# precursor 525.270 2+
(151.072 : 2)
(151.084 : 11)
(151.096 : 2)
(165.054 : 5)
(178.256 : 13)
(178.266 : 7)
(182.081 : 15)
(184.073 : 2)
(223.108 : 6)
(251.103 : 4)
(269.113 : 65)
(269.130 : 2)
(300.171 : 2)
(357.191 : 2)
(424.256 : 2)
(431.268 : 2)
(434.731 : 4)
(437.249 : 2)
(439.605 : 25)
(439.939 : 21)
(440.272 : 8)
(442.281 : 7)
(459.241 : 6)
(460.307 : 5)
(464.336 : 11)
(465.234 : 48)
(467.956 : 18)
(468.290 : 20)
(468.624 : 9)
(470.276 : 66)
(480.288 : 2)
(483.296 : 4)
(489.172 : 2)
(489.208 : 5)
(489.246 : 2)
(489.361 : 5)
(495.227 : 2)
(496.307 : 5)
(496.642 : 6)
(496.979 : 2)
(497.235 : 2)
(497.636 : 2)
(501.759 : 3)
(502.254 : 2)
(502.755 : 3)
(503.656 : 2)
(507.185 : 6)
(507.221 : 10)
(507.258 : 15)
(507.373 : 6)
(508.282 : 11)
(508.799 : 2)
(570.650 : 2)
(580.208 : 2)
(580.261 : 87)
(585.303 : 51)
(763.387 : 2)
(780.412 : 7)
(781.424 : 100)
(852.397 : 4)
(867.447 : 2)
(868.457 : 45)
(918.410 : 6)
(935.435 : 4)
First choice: LWGIDPVSY - almost certain
Modifications: none
Chemical formula: C51H72N10O14
Calculated monoisotopic mass: 1048.5229 Da
Intensity explained: 62%
Cleavages seen: 6 of 8
Measured neutral mass: 1048.525 Da
Stretches of unproven order: L1-W2, P6-V7
Fragment annotation: 781.424 (b7), 580.261 (y5), 470.276 (b4), 269.113 (y2), 585.303 (b5), 465.234 (y4), 868.457 (b8), 182.081 (y1), 442.281 (a4), 251.103 (y2-H2O), 357.191 (b3), 300.171 (b2)

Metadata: Derived from Homo sapiens. Recorded for this sample: material: brain tumor tissue; clinical group: medulloblastoma; extract: HLA class I immunoprecipitation (W6/32). The samples were not digested with a protease. Mass spectrometer Orbitrap Fusion Lumos, fragmentation CID.